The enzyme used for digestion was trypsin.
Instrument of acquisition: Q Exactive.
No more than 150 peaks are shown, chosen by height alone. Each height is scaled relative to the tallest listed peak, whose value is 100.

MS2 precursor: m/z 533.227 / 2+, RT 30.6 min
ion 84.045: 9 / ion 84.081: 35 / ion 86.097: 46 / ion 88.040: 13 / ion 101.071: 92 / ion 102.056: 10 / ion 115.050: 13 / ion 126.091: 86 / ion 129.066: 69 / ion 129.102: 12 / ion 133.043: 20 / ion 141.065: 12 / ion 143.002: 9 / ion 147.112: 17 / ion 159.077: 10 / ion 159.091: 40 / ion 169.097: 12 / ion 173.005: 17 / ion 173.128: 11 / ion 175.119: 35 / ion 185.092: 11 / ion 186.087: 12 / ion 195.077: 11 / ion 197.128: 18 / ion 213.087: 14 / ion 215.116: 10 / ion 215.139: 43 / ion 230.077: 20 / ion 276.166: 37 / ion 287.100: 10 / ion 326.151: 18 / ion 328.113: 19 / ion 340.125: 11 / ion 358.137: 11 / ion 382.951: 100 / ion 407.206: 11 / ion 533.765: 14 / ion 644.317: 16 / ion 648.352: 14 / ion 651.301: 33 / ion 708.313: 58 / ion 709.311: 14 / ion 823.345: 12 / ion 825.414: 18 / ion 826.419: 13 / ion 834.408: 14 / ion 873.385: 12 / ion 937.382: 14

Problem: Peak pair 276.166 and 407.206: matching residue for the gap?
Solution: The distance between the peaks is 131.040, which fits the residue mass of methionine (M), 131.040.

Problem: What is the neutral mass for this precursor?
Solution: The neutral mass is 1064.439 Da, from (m/z − 1.00728) × 2.

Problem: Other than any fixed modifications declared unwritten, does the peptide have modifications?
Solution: Yes, specifically oxidation on M8.

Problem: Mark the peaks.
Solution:
175.119 → y1 +R
276.166 → y2 +T
407.206 → y3 +M
651.301 → y5 +PM(ox)
326.151 → y5++
708.313 → y6 +G
823.345 → y7 +D
937.382 → y9 +GG
129.066 → b2 +GA
186.087 → b3 +G
358.137 → b5 +GD
644.317 → y6-CH4SO
873.385 → y9-CH4SO
340.125 → b5-H2O
101.071 → a2
230.077 → int. GGD
287.100 → int. GGDG
88.040 → Imm-D
709.311 → y6 isotope

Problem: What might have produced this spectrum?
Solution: GAGGDGPM(ox)MTR
Reliability: probable
Alternatives: GAGGDGPMM(ox)TR (unlikely)
Too few site-determining ions to place the modification firmly.

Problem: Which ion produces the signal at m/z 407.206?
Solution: m/z 407.206 is identified as y3, representing the last 3 residues (MTR), charge 1+.

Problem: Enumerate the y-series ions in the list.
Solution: y1, y2, y3, y5, y6, y7 and y9.

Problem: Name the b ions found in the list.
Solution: b2, b3 and b5.